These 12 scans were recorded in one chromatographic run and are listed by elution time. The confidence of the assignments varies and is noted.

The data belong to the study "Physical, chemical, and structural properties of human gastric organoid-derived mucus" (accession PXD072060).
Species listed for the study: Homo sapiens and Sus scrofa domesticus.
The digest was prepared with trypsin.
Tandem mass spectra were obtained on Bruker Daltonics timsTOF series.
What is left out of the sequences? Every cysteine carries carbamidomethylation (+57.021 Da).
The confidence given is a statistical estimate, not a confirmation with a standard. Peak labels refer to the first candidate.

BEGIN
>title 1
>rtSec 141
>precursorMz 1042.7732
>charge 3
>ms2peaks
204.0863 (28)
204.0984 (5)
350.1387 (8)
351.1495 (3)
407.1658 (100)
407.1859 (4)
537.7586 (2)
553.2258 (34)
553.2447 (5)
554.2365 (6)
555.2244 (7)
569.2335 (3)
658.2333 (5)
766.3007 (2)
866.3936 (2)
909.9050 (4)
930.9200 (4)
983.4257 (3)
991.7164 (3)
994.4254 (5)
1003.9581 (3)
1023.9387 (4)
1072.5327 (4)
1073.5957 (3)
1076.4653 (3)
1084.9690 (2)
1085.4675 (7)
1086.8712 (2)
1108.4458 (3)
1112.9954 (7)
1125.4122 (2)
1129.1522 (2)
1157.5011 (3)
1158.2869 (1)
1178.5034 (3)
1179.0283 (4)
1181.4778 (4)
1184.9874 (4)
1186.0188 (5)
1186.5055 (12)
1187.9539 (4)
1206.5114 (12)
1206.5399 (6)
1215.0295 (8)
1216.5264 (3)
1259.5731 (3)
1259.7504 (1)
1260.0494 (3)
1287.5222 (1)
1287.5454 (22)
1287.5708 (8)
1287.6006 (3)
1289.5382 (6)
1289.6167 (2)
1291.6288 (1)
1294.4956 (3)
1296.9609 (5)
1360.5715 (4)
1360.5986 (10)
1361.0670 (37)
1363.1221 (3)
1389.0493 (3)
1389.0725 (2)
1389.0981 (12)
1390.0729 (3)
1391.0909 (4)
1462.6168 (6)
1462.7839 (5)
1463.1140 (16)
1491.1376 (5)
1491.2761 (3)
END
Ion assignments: y6^2 (407.1658); b5 (553.2258); b21^2 (1157.5011); y22^2 (1287.5454)
Top hit: HPGTCPDGRCVNSPGSYTCLPCEEGYR
How sure: 60%
Competing matches: none in contention

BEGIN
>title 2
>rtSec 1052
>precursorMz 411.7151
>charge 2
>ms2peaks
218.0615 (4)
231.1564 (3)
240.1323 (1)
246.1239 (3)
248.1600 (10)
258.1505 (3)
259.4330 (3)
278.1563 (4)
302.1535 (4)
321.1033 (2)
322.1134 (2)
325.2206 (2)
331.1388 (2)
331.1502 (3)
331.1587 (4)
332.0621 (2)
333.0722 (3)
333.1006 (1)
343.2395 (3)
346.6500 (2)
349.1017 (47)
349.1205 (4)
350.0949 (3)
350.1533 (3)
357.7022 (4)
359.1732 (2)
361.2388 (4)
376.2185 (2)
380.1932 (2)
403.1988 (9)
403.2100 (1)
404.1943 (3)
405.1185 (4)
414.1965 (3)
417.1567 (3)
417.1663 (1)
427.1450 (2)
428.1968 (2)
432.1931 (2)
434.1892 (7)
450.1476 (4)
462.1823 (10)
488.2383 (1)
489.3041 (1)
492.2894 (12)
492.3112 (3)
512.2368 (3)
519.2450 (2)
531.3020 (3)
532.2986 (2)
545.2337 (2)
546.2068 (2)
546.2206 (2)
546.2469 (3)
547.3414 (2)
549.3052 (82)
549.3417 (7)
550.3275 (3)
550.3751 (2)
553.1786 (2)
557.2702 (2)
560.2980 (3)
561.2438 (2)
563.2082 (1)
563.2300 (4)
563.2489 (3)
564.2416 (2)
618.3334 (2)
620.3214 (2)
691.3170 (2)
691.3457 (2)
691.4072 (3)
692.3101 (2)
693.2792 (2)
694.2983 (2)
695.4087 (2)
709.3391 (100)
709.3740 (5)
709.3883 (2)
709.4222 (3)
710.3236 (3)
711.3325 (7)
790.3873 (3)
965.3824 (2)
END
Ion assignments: a2 (246.1239); y2 (248.1600); internal-GML (302.1535); b3 (331.1388); y3-18 (343.2395); internal-CGM (349.1017); y3 (361.2388); prec-17^2 (403.1988); a4 (434.1892); b4 (462.1823); y4 (492.2894); y5-18 (531.3020); y5 (549.3052); y6-18 (691.3170); y6-17 (692.3101); y6 (709.3391)
Top hit: LCGMLTK
How sure: 98%
Competing matches: none in contention
Precursor mass error: +2.1 ppm; Intensity explained: 63%; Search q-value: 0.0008

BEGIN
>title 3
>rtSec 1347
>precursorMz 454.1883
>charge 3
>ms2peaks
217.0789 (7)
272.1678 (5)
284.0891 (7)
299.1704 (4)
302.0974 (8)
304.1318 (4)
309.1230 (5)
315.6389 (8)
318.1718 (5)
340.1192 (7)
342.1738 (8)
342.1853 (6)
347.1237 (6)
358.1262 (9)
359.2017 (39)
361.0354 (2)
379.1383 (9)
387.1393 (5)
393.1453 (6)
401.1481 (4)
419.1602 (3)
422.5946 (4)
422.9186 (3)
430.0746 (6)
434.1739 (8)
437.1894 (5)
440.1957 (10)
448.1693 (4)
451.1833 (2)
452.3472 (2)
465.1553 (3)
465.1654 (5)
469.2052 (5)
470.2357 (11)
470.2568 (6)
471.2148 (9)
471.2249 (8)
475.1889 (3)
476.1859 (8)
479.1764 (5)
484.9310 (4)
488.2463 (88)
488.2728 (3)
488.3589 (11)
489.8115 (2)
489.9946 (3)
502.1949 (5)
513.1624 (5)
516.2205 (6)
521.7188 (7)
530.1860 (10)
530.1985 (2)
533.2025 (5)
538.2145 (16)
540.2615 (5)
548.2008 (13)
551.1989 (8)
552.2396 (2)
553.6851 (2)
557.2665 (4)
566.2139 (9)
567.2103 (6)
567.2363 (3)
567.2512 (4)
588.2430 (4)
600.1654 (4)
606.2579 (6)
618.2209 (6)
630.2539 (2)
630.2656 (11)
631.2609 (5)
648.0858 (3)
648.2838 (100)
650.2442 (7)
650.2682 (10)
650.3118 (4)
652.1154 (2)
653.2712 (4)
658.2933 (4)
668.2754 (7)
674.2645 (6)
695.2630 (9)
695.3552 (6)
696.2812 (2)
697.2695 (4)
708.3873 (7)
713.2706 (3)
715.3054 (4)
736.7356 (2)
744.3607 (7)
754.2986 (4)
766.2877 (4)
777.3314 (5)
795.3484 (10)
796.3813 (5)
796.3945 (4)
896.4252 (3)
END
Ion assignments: a2 (217.0789); y2 (272.1678); b3-18 (284.0891); b3 (302.0974); y5-18^2 (315.6389); y3-17 (342.1738); y3 (359.2017); internal-EGYT (451.1833); b4 (465.1654); internal-GYTF (469.2052); y4-18 (470.2357); y4-17 (471.2148); y4 (488.2463); y8-17^2 (521.7188); a5 (538.2145); b5-18 (548.2008); b5 (566.2139); y5-18 (630.2656); y5-17 (631.2609); y5 (648.2838); b6-18 (695.2630); b6 (713.2706); y6-18 (777.3314); y6 (795.3484)
Top hit: DEGYTFCESPR
How sure: 99%
Competing matches: none in contention
Precursor mass error: +2.2 ppm; Intensity explained: 52%; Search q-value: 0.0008

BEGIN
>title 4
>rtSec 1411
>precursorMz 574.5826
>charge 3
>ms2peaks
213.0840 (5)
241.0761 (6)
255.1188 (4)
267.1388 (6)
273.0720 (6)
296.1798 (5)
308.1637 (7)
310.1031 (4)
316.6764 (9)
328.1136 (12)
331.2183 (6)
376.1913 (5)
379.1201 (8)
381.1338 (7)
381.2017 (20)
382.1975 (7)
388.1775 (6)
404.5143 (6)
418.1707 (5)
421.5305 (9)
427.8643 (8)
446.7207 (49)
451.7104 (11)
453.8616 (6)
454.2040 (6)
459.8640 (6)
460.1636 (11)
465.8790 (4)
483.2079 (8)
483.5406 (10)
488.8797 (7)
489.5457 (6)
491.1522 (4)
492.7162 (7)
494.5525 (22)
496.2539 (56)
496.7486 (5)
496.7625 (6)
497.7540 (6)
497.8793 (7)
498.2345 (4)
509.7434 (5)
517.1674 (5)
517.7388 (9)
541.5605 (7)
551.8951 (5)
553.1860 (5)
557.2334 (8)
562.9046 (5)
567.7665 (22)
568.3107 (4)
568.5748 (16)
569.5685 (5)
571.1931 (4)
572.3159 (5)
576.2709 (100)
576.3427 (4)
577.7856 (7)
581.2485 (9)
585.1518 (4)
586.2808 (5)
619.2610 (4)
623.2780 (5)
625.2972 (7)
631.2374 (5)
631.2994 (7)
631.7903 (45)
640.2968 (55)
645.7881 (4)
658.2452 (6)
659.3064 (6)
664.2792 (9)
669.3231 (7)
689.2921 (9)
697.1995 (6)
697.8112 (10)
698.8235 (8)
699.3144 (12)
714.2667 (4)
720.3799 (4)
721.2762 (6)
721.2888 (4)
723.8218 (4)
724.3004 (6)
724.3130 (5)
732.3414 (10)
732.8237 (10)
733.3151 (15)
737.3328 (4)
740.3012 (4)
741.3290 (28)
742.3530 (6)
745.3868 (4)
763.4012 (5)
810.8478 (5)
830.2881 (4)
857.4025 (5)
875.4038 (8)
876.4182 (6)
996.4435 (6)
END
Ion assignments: a2 (213.0840); y4^2 (267.1388); y5-17^2 (308.1637); b3-18 (310.1031); y5^2 (316.6764); b3 (328.1136); y2 (331.2183); y6^2 (381.2017); y7^2 (446.7207); internal-ESDQ (460.1636); internal-SDQC (491.1522); y12^3 (494.5525); y8^2 (496.2539); b5-18 (553.1860); y9-17^2 (567.7665); prec-18^3 (568.5748); b5 (571.1931); y9^2 (576.2709); y10-18^2 (631.2994); y10-17^2 (631.7903); y10^2 (640.2968); y11-17^2 (689.2921); y11^2 (697.8112); y12-17^2 (732.8237); y12^2 (741.3290); b7 (830.2881); y7-17 (875.4038)
Top hit: [Gln->pyro-Glu]-QESDQCVMEVSDRR
How sure: 99%
Competing matches: none in contention
Precursor mass error: +6.7 ppm; Intensity explained: 54%; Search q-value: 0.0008

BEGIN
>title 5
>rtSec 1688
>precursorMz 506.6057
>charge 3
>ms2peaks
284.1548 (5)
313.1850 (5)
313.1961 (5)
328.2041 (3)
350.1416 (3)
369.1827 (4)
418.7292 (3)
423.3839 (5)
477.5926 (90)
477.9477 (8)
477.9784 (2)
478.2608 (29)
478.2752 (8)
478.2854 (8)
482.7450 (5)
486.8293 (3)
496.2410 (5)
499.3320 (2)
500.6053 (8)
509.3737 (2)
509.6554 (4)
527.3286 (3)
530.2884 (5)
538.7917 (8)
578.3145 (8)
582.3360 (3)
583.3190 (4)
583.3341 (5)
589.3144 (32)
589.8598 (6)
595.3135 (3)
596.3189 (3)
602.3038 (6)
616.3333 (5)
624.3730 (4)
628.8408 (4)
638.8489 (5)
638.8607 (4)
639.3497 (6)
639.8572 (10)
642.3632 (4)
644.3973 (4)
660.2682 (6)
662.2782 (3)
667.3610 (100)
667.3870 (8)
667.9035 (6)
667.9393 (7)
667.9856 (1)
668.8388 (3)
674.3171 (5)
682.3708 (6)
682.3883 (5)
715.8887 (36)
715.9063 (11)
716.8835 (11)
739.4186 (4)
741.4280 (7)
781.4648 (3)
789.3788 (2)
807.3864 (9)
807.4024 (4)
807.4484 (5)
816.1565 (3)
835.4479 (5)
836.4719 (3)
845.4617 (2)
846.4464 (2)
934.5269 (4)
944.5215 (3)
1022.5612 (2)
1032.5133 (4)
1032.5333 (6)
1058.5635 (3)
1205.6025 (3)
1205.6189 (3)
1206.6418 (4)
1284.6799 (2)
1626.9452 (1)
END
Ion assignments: y13^3 (477.5926); y4 (496.2410); prec-18^3 (500.6053); y9^2 (538.7917); y10^2 (589.3144); y5 (595.3135); y11^2 (638.8489); y11^2 13C (639.3497); y12^2 (667.3610); y13^2 (715.8887); y7-18 (789.3788); y7 (807.3864); b10 (1022.5612); y9-18 (1058.5635)
Top hit: SPGVTLRPDVYGEK
How sure: 99%
Competing matches: none in contention
Precursor mass error: +4.4 ppm; Intensity explained: 49%; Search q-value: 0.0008

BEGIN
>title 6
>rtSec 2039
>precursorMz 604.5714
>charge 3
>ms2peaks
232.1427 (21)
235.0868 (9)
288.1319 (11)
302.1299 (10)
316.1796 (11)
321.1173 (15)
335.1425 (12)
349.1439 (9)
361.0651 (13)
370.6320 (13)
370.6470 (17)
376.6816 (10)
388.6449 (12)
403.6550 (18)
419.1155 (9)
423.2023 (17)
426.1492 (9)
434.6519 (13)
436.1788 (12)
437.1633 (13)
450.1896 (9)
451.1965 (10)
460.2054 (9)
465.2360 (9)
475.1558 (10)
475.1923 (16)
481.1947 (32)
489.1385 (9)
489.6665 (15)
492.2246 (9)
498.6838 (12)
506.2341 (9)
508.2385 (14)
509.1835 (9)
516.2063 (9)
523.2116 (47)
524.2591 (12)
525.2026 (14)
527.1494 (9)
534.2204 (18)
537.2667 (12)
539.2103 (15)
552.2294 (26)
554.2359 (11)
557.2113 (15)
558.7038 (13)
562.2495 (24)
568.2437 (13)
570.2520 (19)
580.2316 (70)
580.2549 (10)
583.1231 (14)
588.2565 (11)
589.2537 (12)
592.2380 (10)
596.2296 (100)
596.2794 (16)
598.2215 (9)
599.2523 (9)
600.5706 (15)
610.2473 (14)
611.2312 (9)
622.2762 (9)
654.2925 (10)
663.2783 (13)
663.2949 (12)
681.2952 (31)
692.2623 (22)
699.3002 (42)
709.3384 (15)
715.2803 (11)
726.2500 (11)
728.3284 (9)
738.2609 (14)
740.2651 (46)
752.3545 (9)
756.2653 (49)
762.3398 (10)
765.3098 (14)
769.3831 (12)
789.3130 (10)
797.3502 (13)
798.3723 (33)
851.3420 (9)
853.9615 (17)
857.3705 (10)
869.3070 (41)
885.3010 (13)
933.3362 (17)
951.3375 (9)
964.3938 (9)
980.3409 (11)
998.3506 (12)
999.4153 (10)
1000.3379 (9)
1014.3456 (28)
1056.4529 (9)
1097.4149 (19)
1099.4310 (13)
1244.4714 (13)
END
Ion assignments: y2 (232.1427); b3-18 (288.1319); b4-18 (451.1965); internal-SYTE (481.1947); y4 (539.2103); y9^2 (557.2113); b5 (570.2520); y5 (596.2296); b6-18 (681.2952); y6-64 (692.2623); b6 (699.3002); y6 (756.2653); b7 (798.3723); y7 (885.3010); y8 (1014.3456); b9 (1056.4529)
Top hit: AFSYTEVEECGCM[Oxidation]GR
How sure: 99%
Competing matches: none in contention
Precursor mass error: -2.0 ppm; Intensity explained: 28%; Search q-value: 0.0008

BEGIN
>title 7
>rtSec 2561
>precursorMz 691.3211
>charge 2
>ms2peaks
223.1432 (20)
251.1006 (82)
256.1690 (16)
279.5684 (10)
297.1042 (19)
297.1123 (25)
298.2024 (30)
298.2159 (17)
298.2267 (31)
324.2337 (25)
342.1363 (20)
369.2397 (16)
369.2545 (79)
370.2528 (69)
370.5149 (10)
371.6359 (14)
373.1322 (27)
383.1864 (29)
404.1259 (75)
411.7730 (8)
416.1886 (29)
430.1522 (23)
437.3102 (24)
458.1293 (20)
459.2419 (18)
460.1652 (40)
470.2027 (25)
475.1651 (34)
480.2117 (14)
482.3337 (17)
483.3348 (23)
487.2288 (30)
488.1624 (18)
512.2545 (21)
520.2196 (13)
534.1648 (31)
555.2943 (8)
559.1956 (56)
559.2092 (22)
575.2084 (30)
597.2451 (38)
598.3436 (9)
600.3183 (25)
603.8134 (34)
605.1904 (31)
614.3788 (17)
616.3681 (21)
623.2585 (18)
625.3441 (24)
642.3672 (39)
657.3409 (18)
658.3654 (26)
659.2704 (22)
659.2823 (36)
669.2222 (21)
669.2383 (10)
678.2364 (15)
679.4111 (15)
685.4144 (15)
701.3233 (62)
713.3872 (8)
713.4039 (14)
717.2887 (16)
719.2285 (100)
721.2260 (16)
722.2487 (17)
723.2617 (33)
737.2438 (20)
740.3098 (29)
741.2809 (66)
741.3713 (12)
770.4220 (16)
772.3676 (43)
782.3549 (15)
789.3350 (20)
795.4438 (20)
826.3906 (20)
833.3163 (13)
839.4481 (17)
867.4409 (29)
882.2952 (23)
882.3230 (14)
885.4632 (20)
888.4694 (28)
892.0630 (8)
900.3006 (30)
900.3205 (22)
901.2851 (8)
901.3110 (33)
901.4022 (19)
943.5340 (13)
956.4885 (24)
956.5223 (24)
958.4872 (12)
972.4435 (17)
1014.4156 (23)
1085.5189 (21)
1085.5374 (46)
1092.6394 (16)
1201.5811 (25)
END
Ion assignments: y2 (297.1042); b3 (298.2159); b4 (369.2545); b5 (482.3337); b6 (642.3672); y6 (669.2383); b7 (713.4039); y7-18 (722.2487); b8 (770.4220); b9-18 (867.4409); y8-18 (882.2952); b9 (885.4632); y8 (900.3006); y8 13C (901.3110); b10 (956.4885); b11 (1085.5374)
Top hit: ALLAICAGDAEDY
How sure: 99%
Competing matches: none in contention
Precursor mass error: +3.3 ppm; Intensity explained: 17%; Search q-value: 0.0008

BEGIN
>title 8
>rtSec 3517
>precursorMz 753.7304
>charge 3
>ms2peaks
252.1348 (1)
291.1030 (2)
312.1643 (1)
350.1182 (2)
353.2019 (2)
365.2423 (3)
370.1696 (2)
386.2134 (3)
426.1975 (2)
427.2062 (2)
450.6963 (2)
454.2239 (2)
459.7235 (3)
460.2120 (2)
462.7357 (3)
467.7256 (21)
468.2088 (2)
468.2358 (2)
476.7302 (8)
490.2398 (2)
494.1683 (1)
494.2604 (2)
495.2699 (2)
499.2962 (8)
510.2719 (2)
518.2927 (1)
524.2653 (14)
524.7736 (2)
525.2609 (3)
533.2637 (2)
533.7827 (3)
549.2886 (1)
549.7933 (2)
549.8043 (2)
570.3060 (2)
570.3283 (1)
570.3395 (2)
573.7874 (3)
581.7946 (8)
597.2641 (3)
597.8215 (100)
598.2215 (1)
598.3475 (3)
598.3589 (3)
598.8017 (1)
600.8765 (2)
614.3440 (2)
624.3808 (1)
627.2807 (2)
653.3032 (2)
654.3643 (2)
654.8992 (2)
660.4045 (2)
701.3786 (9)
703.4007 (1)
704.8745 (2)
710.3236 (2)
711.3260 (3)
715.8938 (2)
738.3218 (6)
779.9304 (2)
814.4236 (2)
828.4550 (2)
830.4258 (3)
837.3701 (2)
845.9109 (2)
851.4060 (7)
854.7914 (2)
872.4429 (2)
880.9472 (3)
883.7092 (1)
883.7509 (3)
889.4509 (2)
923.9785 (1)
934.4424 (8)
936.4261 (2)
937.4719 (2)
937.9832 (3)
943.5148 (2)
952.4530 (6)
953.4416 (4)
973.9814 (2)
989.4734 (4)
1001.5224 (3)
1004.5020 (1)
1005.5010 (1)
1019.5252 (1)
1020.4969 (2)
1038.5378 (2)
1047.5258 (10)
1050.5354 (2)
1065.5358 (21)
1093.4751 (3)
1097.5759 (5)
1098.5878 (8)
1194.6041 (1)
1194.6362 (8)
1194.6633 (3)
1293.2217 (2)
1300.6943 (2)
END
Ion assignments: internal-PPG (252.1348); y3-17 (312.1643); y4 (386.2134); b9-17^2 (467.7256); internal-PPGLE (494.2604); y5 (499.2962); b10-17^2 (524.2653); y11^2 (549.2886); y11^2 13C (549.7933); y6 (570.3395); y12^2 (597.8215); y13^2 (654.3643); y7 (701.3786); y14^2 (704.8745); y8 (830.4258); b9-17 (934.4424); y9 (943.5148); b20-17^2 (1005.5010); b10-17 (1047.5258); y11 (1097.5759); y11 13C (1098.5878); y12 (1194.6362)
Top hit: NNGHSVQLTLPPGLEMALGPGR via the M+1 peak
How sure: 90%
Competing matches: none in contention
Intensity explained: 50%

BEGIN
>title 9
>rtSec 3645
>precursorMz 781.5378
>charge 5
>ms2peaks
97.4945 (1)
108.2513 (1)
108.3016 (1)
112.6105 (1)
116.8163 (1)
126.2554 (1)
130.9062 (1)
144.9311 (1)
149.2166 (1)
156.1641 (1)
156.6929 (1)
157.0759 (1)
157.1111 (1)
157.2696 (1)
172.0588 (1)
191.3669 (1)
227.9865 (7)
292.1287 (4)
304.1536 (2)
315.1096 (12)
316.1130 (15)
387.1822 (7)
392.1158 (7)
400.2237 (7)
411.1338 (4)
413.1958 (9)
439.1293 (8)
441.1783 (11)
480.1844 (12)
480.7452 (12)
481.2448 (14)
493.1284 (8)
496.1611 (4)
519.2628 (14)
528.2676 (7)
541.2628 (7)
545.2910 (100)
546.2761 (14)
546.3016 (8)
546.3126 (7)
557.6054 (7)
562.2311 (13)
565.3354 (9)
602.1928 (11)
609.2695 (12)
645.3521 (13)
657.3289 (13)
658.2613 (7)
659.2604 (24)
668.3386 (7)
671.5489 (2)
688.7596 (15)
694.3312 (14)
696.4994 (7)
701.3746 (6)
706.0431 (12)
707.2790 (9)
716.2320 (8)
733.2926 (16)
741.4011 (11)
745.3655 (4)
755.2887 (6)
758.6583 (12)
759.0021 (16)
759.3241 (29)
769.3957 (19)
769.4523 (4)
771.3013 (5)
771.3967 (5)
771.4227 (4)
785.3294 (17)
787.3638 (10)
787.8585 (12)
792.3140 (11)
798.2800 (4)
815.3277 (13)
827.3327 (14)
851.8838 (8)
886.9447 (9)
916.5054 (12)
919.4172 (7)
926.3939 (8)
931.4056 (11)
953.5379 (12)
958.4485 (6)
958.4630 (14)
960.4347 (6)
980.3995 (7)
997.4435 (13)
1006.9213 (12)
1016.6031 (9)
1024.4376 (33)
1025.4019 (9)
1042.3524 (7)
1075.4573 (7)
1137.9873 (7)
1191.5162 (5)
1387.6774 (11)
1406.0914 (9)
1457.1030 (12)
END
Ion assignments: y4-17 (528.2676); y4 (545.2910); y6 (701.3746); a7 (741.4011); b7 (769.3957); y14^2 (931.4056); y8 (958.4630); b10 (1191.5162); y22-17^2 (1406.0914)
Top hit: TPSICPLFCDYYNPEGQCEWHYQPCGVPCLR
How sure: 60%
Competing matches: none in contention

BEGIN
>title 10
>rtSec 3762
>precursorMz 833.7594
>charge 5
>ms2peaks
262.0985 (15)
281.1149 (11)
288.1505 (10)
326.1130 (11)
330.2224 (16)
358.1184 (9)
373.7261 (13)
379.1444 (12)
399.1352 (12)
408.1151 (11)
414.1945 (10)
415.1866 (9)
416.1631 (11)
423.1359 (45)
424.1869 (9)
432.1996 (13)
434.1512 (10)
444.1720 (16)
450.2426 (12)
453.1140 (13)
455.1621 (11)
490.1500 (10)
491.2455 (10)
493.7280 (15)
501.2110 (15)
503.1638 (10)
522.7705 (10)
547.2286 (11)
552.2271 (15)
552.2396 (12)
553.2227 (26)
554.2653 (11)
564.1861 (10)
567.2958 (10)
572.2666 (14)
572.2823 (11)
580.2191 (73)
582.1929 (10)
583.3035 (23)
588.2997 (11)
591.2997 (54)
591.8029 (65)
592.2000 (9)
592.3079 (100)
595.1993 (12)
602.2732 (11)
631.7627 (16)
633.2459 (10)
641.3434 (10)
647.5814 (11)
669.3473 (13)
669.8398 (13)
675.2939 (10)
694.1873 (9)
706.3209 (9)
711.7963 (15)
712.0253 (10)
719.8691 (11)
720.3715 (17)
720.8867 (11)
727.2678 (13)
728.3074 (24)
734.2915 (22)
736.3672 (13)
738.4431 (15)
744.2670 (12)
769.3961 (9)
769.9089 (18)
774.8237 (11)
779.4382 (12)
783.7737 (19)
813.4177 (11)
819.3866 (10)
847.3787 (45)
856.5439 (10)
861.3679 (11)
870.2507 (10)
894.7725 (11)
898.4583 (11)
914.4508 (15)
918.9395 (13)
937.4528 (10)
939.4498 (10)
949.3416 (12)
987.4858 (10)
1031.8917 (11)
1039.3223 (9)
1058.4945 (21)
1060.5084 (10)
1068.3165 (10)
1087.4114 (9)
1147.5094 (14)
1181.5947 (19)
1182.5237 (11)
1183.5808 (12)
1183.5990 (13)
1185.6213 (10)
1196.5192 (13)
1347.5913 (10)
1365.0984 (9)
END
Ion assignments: b3-18 (358.1184); internal-CFD (423.1359); internal-PWC (444.1720); a5 (552.2271); b5 (580.2191); y9^2 (591.2997); y9^2 13C (591.8029); y11^2 (669.3473); y12^2 (719.8691); y12^2 13C (720.3715); b7 (734.2915); y13^2 (769.3961); a8 (819.3866); b8 (847.3787); y7 (898.4583); y17^2 (987.4858); y18-18^2 (1058.4945); y19^2 (1147.5094); y9 (1181.5947)
Top hit: TNCGFPGITSDQCFDNGCCFDSSVTGVPWCFHPLPK
How sure: 90%
Competing matches: none in contention
Precursor mass error: +5.7 ppm; Intensity explained: 31%; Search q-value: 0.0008

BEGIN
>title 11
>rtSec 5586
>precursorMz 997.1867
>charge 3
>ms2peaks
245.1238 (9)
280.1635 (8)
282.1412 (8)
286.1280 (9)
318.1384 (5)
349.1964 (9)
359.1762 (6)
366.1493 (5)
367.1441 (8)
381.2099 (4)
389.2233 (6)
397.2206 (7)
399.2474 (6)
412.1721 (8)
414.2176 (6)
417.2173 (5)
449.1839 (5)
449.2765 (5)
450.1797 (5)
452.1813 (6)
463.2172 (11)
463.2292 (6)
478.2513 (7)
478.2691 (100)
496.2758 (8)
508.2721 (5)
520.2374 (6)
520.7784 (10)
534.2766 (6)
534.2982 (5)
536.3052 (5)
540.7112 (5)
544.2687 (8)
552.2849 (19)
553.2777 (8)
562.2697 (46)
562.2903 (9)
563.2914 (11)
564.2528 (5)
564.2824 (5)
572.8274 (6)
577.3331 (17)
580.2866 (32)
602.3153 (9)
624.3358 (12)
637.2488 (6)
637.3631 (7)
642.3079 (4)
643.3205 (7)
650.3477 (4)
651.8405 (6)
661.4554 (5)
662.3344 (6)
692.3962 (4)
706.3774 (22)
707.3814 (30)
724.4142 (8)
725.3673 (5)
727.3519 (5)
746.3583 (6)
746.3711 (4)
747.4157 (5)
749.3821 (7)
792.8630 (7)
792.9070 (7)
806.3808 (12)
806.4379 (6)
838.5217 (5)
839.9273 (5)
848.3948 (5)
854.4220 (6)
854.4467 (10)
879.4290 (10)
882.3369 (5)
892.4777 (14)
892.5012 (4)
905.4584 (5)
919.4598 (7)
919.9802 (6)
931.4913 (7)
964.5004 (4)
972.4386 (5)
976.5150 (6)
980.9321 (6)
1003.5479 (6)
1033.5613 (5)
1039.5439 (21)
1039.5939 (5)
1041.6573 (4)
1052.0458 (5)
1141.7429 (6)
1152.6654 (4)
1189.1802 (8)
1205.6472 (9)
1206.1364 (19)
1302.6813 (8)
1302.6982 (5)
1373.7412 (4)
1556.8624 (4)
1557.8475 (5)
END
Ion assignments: y5-18^2 (280.1635); internal-QVM (359.1762); b3 (366.1493); y3 (381.2099); b4-18 (449.1839); internal-FSVE (463.2172); y4 (478.2691); internal-PELGV (496.2758); a5 (552.2849); b5-18 (562.2697); y5 (577.3331); b5 (580.2866); internal-PELGVQ (624.3358); y6 (706.3774); b7 (806.3808); y8 (892.4777); b8 (919.4598); y9 (1039.5439); y22^2 (1205.6472); b12 (1302.6813); y14 (1556.8624)
Top hit: MYATIPELGVQVMFSGLIFSVEVPFSK
How sure: 90%
Competing matches: none in contention
Precursor mass error: +0.1 ppm; Intensity explained: 41%; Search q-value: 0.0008

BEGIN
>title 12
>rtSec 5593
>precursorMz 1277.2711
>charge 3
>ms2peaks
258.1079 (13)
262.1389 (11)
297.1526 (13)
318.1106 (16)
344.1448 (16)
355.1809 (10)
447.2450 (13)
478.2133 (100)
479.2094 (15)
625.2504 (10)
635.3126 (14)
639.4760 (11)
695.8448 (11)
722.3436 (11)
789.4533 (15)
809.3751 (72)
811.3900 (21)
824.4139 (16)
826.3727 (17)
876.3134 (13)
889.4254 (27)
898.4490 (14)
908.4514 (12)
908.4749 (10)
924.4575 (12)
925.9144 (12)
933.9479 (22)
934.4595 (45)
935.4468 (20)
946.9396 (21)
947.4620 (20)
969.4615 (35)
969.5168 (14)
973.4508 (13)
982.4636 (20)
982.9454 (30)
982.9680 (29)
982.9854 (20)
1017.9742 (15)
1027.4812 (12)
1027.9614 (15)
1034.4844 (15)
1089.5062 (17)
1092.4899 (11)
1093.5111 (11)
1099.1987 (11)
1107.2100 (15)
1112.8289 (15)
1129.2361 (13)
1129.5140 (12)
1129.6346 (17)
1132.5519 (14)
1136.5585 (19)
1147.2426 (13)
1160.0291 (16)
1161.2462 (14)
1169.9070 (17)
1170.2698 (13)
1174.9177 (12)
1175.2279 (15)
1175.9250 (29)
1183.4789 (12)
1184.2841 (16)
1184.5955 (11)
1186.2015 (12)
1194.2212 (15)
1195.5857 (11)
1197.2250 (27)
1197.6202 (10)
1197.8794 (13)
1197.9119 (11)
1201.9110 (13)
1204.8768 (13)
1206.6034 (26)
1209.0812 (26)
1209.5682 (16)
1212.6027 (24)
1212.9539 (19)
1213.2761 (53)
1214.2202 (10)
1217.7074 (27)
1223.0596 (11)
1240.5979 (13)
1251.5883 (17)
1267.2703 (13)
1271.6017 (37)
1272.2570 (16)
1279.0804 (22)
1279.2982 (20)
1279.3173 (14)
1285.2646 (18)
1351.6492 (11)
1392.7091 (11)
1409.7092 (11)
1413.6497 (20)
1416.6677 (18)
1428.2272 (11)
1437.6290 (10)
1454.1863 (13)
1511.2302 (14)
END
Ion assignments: y2 (262.1389); internal-AMD (318.1106); y4 (478.2133); y6 (722.3436); y7 (809.3751); b14^2 (889.4254); y8 (908.4514); y16^2 (933.9479); b15^2 (946.9396); y17^2 (969.4615); b16-18^2 (973.4508); b16^2 (982.4636); b16^2 13C (982.9680); y18-18^2 (1017.9742); y19^2 (1092.4899); b9 (1129.5140); y10 (1136.5585); b20^2 (1209.0812); prec-17^3 (1271.6017); y12 (1413.6497); b25^2 (1511.2302)
Top hit: EIPFYNHLDFIWAMDAPQEVYNDIVSMISEDK
How sure: 90%
Competing matches: none in contention
Precursor mass error: +5.8 ppm; Intensity explained: 30%; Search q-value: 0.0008